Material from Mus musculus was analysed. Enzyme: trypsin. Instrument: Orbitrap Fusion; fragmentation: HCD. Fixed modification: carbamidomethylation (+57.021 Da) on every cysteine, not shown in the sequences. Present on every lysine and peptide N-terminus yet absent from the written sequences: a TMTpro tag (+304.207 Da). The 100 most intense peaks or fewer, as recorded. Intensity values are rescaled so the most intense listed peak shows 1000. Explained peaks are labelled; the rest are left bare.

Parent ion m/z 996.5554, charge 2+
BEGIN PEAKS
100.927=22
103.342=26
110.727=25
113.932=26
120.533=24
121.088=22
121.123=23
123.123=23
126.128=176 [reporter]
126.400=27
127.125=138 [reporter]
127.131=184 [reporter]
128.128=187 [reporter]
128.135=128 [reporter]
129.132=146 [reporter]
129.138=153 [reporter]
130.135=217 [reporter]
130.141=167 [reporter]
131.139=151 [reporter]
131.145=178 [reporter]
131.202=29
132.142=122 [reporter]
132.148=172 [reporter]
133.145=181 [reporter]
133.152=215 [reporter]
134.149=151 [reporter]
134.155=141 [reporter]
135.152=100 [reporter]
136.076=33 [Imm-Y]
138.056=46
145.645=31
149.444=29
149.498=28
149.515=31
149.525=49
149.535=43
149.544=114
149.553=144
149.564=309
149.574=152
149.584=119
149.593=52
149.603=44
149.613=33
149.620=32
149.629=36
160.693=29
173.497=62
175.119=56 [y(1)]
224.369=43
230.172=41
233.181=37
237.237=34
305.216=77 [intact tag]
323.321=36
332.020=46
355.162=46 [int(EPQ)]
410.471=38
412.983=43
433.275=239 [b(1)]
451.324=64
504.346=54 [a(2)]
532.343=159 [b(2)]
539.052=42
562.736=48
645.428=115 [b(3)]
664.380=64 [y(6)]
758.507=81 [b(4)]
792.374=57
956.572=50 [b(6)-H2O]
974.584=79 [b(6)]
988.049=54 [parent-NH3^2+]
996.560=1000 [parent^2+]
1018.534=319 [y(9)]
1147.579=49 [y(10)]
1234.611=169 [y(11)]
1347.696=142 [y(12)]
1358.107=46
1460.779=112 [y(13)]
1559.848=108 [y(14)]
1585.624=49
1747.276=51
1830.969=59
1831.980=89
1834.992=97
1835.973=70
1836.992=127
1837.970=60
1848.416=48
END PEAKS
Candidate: QVLLSEPQEAAALYR
Probability correct: 0.99
PTMs: only the fixed ones
Elemental formula: C83[13C]7H147N21[15N]2O27
Precursor mass error: -2.5 ppm
Matched intensity: 67%
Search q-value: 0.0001
Neutral mass: 1991.096 Da